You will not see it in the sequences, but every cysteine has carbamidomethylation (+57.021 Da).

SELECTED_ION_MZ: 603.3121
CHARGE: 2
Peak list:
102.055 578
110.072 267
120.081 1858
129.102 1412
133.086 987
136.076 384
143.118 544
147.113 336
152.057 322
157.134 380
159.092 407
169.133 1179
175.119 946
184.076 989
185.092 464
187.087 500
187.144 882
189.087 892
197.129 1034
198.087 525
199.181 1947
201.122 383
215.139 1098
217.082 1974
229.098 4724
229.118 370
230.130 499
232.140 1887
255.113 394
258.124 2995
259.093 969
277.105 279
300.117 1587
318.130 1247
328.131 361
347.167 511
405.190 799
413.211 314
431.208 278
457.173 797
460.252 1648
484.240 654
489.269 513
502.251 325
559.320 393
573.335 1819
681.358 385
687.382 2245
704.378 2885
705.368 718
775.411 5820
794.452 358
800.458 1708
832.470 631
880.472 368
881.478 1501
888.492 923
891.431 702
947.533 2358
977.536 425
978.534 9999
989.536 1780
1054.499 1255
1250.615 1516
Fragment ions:
y1 175.119
y2 232.140
y3 347.167
y4 460.252
y5 573.335
y6 704.378
y7 775.411
y8 888.492
y9 989.536
b2 217.082
b3 318.130
b5 502.251
b3-H2O 300.117
b5-H2O 484.240
a2 189.087
imm. E 102.055
Candidates, best first:
1) SETLAMIIDGR 0.99
Modifications: none
Formula: C50H88N14O18S
Calculated monoisotopic mass: 1204.6122 Da
Explained intensity: 32%
Bond coverage: 9 of 10
From protein: Cyclic pyranopterin monophosphate synthase (moaC, P0A740)
Residues: 38-48

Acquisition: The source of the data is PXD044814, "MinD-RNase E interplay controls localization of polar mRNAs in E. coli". Origin (species): Escherichia coli. Sample details: strain: chi1488 (minicell-producing); material: minicells (cell poles); extract: anti-GFP pull-down of MS2-GFP-bound RNA, on-bead tryptic digest. Enzyme: trypsin. Measured on Q Exactive Plus. Processing: isotope clusters collapsed and converted to charge 1; other peaks left as measured.